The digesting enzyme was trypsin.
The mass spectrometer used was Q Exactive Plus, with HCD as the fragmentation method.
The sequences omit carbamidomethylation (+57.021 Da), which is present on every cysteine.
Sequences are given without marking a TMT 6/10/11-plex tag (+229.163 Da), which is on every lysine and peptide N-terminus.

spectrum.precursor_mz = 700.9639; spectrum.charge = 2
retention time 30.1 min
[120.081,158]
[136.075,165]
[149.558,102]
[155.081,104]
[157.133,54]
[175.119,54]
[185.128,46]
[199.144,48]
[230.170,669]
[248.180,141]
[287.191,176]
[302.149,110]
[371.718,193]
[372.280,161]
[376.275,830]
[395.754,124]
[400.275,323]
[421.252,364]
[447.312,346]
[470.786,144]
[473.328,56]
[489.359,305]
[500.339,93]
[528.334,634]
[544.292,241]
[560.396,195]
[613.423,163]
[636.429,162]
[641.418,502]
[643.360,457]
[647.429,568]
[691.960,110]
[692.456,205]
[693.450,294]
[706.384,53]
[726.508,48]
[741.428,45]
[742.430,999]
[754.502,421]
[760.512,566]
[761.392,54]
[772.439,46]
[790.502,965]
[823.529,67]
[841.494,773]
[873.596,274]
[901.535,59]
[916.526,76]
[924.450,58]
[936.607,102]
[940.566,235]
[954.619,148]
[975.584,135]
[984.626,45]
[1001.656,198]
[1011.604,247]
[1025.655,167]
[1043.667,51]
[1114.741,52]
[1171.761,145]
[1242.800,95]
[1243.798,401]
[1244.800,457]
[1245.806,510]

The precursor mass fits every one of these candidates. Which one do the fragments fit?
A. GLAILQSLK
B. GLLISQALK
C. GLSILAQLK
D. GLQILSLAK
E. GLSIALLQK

GLQILSLAK, option D. Match counts for b and y ions: 7 for A, 8 for B, 7 for C, 15 for D and 6 for E.

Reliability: confident
Peak labels: 230.170 [cleaved tag], 287.191 [b1], 372.280 [a2], 376.275 [y1], 400.275 [b2], 447.312 [y2], 500.339 [a3], 528.334 [b3], 560.396 [y3], 613.423 [a4], 641.418 [b4], 647.429 [y4], 691.960 [precursor-H2O++], 692.456 [precursor-NH3++], 726.508 [a5], 754.502 [b5], 760.512 [y5], 823.529 [b6-H2O], 873.596 [y6], 936.607 [b7-H2O], 954.619 [b7], 984.626 [y7-NH3], 1001.656 [y7], 1025.655 [b8], 1114.741 [y8]
Probably co-isolated: QADVVVVAIGQPGFIK/3 at m/z 700.42, with 489.359 [y2], 544.292 [b3], 636.429 [y3], 643.360 [b4], 693.450 [y4], 742.430 [b5], 790.502 [y5], 841.494 [b6], 940.566 [b7], 975.584 [y7], 1011.604 [b8]